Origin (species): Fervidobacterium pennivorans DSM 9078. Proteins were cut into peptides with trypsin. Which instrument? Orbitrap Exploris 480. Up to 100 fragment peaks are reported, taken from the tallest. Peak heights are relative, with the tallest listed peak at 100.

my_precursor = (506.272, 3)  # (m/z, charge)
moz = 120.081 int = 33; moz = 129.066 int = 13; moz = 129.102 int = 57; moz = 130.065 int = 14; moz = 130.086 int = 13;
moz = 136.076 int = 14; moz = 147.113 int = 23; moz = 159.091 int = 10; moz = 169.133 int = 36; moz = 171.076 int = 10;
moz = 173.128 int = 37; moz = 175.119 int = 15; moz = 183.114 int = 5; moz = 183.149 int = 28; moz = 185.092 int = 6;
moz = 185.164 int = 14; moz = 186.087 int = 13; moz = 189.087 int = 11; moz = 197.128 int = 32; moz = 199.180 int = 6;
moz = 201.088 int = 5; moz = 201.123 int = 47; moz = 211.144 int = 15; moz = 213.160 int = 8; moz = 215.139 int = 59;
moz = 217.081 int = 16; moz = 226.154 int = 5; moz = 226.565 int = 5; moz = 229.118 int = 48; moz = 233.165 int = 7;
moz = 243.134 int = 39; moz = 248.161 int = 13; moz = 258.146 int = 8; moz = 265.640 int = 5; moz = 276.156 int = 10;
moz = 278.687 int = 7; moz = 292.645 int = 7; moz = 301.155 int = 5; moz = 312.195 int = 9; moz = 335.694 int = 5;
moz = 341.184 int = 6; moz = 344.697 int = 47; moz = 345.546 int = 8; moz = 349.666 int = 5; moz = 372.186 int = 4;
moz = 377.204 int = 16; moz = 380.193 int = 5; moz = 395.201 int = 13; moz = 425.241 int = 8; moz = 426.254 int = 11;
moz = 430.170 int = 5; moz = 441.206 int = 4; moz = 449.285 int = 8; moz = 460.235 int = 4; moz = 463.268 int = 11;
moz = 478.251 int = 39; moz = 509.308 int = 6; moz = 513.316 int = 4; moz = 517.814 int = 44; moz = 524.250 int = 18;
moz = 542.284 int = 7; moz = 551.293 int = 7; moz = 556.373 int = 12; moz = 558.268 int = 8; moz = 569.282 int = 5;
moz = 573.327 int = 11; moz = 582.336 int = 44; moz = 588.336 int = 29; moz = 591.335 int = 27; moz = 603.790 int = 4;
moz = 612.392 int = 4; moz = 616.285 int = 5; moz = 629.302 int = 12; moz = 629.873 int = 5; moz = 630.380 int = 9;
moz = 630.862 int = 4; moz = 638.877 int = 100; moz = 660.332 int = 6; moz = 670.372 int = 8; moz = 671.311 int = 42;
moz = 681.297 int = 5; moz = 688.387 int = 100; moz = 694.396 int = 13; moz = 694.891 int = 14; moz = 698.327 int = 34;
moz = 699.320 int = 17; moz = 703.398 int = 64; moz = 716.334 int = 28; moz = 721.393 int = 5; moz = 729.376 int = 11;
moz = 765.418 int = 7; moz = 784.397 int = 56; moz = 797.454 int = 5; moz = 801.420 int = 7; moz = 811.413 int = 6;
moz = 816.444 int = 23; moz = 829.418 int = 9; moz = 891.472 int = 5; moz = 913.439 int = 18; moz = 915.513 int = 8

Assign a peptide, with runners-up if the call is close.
{"KNEWASLPLTTEK": "very high"}

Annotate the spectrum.
y6 (688.387), y1-H2O (129.102), y6^2+ (344.697), y4 (478.251), b6-H2O (698.327), b6 (716.334), y5 (591.335), y1 (147.113), y3 (377.204), y1-NH3 (130.086), b5 (629.302), y5-H2O (573.327), y2 (276.156), Imm-W (159.091), b7 (829.418), y6-H2O (670.372), y2-H2O (258.146), b4 (558.268), PLTTE internal (542.284), a7 (801.420), b7-H2O (811.413), y6-H2O^2+ (335.694), NEW internal (430.170), b6-H2O^2+ (349.666), b3 (372.186), y4-H2O (460.235)

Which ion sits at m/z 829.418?
Peak at m/z 829.418, assigned b7: the first 7 residues (KNEWASL), charge 1+.

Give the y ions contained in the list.
y1, y2, y3, y4, y5 and y6.